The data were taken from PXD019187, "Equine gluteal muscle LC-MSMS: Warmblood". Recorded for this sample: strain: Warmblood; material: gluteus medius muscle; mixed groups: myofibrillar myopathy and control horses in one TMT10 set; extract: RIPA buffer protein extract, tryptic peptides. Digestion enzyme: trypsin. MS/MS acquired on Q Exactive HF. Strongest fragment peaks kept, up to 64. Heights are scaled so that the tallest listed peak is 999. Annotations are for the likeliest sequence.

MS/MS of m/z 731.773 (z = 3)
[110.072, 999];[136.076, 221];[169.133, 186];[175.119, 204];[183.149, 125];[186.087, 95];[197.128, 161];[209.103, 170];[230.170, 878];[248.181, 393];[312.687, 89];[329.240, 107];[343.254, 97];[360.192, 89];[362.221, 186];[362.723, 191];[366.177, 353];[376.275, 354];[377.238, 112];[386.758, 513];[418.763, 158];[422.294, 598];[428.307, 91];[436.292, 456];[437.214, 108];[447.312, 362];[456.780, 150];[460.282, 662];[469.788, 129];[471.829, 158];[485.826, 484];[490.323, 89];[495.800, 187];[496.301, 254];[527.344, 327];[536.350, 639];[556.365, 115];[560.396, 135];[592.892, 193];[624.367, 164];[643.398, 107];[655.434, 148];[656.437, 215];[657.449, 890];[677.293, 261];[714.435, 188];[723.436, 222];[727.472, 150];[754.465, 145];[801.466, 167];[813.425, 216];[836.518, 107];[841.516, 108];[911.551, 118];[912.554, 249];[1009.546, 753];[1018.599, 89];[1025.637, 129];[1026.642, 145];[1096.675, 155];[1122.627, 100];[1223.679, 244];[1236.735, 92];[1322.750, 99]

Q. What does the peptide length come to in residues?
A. Residue count: 15.

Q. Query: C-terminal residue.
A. Arginine, R.

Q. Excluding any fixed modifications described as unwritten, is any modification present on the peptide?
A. Yes; a TMT 6/10/11-plex tag on the N-terminus and a TMT 6/10/11-plex tag on K1.

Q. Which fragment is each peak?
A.
- y1, 175.119
- y6, 813.425
- y8, 1009.546
- y9, 1122.627
- y10, 1223.679
- y11, 1322.750
- b3++, 386.758
- b4++, 436.292
- b5++, 485.826
- b6++, 536.350
- b7++, 592.892
- b6-H2O++, 527.344
- internal PVY, 360.192
- imm(Y), 136.076
- whole tag, 230.170

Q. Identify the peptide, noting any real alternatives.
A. (tmt)-K(tmt)ANVVTLPVYLNFTR 0.99

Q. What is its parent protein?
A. Cytoplasmic dynein 1 heavy chain 1 (DYNC1H1, A0A9L0TRH1), residues 4574 to 4588.

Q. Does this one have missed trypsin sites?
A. Cleavage was missed after K1, for a total of 1.